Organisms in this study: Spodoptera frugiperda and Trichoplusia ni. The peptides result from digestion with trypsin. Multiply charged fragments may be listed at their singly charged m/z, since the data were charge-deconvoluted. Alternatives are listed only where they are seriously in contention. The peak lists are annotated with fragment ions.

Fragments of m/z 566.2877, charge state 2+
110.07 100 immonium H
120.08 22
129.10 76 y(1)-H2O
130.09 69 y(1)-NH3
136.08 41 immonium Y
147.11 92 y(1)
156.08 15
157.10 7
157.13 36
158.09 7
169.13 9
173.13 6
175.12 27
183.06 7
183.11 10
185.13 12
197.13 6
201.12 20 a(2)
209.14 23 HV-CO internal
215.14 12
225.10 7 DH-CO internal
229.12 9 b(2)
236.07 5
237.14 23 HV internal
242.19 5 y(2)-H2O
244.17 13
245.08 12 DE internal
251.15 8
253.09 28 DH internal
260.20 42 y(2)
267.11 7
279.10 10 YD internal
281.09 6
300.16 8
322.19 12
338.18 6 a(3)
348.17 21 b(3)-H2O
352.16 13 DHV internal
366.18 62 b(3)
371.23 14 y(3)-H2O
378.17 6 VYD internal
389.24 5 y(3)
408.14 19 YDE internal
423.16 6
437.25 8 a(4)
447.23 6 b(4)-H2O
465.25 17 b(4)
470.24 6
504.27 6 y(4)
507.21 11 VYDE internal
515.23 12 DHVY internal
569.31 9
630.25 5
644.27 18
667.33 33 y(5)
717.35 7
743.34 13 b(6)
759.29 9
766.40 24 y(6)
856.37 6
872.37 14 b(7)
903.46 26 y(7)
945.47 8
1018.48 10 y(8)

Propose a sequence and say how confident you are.
LDHVYDEIK (0.99)

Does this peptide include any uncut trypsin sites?
Missed sites: 0.